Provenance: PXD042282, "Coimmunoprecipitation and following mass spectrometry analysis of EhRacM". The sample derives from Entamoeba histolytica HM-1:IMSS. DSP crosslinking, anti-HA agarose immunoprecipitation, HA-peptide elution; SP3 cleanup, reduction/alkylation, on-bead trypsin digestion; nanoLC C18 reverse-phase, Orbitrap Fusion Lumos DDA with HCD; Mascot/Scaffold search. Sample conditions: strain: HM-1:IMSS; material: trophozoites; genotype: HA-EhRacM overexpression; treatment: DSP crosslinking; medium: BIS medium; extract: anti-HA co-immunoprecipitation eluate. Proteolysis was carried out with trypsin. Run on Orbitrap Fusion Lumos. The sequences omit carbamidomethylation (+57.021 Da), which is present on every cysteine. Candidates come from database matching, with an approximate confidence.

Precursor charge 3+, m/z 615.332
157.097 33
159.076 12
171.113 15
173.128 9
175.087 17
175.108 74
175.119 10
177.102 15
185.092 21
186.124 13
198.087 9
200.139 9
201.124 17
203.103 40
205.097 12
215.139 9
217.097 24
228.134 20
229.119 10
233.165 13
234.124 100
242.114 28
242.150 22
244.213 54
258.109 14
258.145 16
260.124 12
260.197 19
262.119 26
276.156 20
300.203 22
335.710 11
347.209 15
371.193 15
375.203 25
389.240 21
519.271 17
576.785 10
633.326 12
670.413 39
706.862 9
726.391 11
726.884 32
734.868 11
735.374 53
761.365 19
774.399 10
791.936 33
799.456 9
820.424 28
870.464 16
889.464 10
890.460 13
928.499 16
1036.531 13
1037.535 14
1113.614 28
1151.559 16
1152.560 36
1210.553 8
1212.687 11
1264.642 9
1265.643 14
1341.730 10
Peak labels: 234.12 -> a2, 258.15 -> y2-H2O, 262.12 -> b2, 276.16 -> y2, 335.71 -> y6++, 347.21 -> a3, 371.19 -> internal LQE, 375.20 -> b3, 389.24 -> y3, 670.41 -> y6, 726.39 -> y13-H2O++, 726.88 -> y13-NH3++, 791.94 -> y14++, 799.46 -> y7, 928.50 -> y8, 1113.61 -> y10, 1212.69 -> y11, 1341.73 -> y12
Top candidate: NFLQEVGKEEPAILEK
Probability correct: 0.99
Other contenders: none close
Mods: none
Molecular formula: C83H134N20O27
Cleavages seen: 10 of 15
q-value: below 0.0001
Precursor neutral mass: 1842.974 Da
Likely co-fragmented peptide: TTGIGFIDFKDDEAAIK, charge 3, m/z 614.32; its peaks: 203.10 -> b2, 260.12 -> b3, 260.20 -> y2, 761.37 -> y7, 889.46 -> y8, 1036.53 -> y9, 1151.56 -> y10, 1264.64 -> y11